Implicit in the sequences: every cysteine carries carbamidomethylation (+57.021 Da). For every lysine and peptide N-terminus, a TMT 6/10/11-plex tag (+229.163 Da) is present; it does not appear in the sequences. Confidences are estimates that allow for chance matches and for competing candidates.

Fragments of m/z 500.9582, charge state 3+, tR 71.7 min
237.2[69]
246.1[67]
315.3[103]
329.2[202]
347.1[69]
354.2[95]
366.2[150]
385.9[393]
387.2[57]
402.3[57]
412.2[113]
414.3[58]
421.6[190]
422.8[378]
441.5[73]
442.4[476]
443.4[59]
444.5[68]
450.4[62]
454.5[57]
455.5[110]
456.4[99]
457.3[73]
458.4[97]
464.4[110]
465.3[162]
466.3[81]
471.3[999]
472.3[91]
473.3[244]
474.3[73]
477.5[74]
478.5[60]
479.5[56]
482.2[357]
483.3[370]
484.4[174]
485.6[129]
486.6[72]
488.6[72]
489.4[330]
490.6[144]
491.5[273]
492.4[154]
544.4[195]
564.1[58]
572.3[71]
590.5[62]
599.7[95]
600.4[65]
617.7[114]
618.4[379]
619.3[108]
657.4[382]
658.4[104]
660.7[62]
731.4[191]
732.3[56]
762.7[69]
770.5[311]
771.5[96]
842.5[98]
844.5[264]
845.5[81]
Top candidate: VNTILIEDAQR
Chance of being right: 0.99
Modifications: only the fixed ones; Theoretical neutral mass: 1499.8510 Da; Mass error: +1.1 ppm; Share of listed intensity explained: 42%; Observed mass: 1499.853 Da; Stretches of unproven order: N2-T3, D8-R11
Fragment assignments:
329.2,b1
366.2,y6(2+)
385.9,b5(2+)
422.8,y7(2+)
442.4,b6(2+)
489.4,y4
490.6,y4+i
544.4,b3
618.4,y5
619.3,y5+i
657.4,b4
658.4,b4+i
731.4,y6
732.3,y6+i
770.5,b5
771.5,b5+i
844.5,y7
845.5,y7+i

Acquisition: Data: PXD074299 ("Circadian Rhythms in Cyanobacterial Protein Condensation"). The biological source of the sample is Synechococcus elongatus PCC 7942 = FACHB-805. Experimental condition: strain: PCC 7942; time: dawn; extract: insoluble pellet fraction. The protein sample was treated with trypsin for digestion. The mass spectrometer used was Orbitrap Fusion Lumos, with CID as the fragmentation method. The fragment scans are low resolution (about ±0.5 m/z).